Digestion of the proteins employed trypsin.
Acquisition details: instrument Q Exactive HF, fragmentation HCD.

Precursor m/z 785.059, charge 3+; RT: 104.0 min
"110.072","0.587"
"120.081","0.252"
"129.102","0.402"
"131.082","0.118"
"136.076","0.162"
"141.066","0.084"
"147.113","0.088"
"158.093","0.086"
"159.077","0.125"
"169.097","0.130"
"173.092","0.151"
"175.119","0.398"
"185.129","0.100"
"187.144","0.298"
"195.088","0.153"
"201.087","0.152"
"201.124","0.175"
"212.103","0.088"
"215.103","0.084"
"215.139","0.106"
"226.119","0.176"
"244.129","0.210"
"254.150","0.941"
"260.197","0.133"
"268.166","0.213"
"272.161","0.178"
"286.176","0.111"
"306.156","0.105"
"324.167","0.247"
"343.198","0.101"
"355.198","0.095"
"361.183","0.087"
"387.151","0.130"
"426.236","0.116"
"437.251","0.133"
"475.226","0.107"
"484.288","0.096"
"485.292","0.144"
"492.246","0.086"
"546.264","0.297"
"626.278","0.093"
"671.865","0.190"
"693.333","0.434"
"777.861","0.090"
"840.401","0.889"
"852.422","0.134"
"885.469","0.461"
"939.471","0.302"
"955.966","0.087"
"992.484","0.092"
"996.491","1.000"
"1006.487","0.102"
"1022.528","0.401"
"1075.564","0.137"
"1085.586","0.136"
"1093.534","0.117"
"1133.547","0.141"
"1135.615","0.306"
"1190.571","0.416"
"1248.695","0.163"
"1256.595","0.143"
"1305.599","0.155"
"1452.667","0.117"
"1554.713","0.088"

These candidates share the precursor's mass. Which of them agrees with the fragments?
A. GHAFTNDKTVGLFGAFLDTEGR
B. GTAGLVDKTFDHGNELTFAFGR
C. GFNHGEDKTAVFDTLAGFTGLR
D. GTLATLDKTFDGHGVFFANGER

D. Match counts for b and y ions: 3 for A, 2 for B, 1 for C and 15 for D.

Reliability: 99%
Fragment ions:
110.072	immonium H
120.081	immonium F
131.082	a2
141.066	b2-H2O
158.093	y1-NH3
159.077	b2
173.092	int. AT
175.119	y1
185.129	int. LA
187.144	int. TL-CO
195.088	int. GH
215.139	int. TL
244.129	int. DK
254.150	b3-H2O
268.166	int. TLA-H2O
272.161	b3
286.176	int. TLA
343.198	b4
361.183	y3
426.236	b5-H2O
475.226	y4
492.246	int. DKTF
546.264	y5
693.333	y6
840.401	y7
939.471	y8
996.491	y9
1133.547	y10
1190.571	y11
1305.599	y12
1452.667	y13